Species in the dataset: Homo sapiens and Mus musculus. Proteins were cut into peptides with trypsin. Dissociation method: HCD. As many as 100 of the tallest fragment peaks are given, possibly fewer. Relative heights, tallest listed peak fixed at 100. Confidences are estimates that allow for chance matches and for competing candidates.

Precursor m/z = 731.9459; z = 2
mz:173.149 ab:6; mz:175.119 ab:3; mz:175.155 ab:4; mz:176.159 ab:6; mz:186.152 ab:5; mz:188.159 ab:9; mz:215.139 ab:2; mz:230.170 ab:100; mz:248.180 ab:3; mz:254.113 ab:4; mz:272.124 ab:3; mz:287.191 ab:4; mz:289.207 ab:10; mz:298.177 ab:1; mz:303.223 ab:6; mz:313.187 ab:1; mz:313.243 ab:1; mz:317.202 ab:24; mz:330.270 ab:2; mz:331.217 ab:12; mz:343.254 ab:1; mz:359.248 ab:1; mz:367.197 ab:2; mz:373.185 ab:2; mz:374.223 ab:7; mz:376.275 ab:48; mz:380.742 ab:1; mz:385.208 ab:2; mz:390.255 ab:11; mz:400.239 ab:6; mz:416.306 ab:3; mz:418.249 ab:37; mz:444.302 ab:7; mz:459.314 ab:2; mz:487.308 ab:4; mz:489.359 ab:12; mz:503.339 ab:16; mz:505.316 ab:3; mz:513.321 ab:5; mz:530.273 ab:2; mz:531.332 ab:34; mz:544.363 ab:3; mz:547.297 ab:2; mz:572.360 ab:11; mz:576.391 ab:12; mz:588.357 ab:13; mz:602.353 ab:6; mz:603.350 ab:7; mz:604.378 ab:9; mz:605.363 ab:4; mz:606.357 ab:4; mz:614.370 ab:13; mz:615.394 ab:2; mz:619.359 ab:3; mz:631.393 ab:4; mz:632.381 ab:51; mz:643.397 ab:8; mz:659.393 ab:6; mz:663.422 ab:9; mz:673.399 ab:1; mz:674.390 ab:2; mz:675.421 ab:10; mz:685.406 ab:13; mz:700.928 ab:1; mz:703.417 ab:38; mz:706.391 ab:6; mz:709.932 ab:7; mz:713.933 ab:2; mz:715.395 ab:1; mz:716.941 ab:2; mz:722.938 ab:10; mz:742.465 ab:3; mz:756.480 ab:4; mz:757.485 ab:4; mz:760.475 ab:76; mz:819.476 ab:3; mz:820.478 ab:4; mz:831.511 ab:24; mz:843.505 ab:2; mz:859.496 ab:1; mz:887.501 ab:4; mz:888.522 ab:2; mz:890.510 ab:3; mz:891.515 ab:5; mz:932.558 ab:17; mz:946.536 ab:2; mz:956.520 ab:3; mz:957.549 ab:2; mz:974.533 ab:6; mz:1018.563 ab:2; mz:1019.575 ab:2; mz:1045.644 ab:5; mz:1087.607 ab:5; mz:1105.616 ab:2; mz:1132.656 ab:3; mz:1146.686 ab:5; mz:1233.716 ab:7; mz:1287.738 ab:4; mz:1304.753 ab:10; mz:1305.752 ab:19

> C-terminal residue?
Lysine (K)

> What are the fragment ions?
m/z 376.275: y1 +K[+229.1629]
m/z 489.359: y2 +L
m/z 576.391: y3 +S
m/z 663.422: y4 +S
m/z 760.475: y5 +P
m/z 380.742: y5++
m/z 831.511: y6 +A
m/z 932.558: y7 +T
m/z 1045.644: y8 +L
m/z 1146.686: y9 +T
m/z 317.202: b1 +[+229.1629]-S
m/z 418.249: b2 +T
m/z 531.332: b3 +L
m/z 632.381: b4 +T
m/z 703.417: b5 +A
m/z 887.501: b7 +PS
m/z 974.533: b8 +S
m/z 359.248: y1-NH3
m/z 742.465: y5-H2O
m/z 400.239: b2-H2O
m/z 513.321: b3-H2O
m/z 614.370: b4-H2O
m/z 685.406: b5-H2O
m/z 956.520: b8-H2O
m/z 289.207: a1
m/z 390.255: a2
m/z 503.339: a3
m/z 675.421: a5
m/z 946.536: a8
m/z 722.938: prec-H2O++
m/z 215.139: int TL
m/z 254.113: int PSS-H2O
m/z 272.124: int PSS
m/z 385.208: int PSSL
m/z 230.170: whole tag

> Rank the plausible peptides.
[+229.1629]-STLTAPSSLK[+229.1629] [99%]
Probably co-isolated: [+229.1629]-TLQALSNEK[+229.1629], 2+, precursor 731.44. Ions: b2 444.302, y2 505.316, b3 572.360, y3 619.359, b4 643.397, y4 706.391, b5 756.480, y5 819.476, y6 890.510, b7 957.549